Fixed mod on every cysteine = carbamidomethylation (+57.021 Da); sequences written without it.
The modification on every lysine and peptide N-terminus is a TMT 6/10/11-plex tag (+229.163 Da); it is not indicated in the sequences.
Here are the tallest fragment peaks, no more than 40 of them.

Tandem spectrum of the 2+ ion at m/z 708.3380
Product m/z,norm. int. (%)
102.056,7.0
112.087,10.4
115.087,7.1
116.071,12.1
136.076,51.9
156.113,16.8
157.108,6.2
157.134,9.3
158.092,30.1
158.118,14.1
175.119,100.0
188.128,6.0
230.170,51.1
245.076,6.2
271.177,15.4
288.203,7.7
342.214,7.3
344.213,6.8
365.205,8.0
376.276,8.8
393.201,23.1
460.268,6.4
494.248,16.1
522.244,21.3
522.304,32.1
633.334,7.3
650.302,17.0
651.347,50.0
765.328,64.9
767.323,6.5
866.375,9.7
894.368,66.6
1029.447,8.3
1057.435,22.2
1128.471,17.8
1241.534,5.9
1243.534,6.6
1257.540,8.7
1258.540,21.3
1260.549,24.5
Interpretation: M[+31.9898]EQDEYALR [good, 90%]
PTMs: dioxidation on M1; Elemental formula: C56[13C]4H95N14[15N]O22S; Monoisotopic mass: 1414.6601 Da; Explained intensity: 79%; Taxon: Mus musculus; Order not fixed by the main ion series: none
Fragment assignments:
102.056	imm E
112.087	imm R-NH3
136.076	imm Y
157.108	y1-H2O+
158.092	y1-NH3+
175.119	y1+
230.170	intact tag
245.076	int DE
271.177	y2-NH3+
288.203	y2+
342.214	y3-NH3+
365.205	a1+
393.201	b1+
494.248	a2+
522.244	b2+
522.304	y4+
633.334	y5-H2O+
650.302	b3+
651.347	y5+
765.328	b4+
866.375	a5+
894.368	b5+
1057.435	b6+
1128.471	b7+

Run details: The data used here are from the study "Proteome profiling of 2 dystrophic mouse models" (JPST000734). The biological material was derived from Mus musculus. Experimental condition: strain: C57BL/6 background; material: tibialis anterior muscle; health: mixed: healthy and Duchenne muscular dystrophy models; time: 80 weeks of age; multiplexed genotypes: wild type, mdx, mdx52 (3 mice each); fraction: IEF fraction 23. Proteins were cut into peptides with trypsin. The peptide ions were fragmented by HCD; the mass spectrometer was Q Exactive.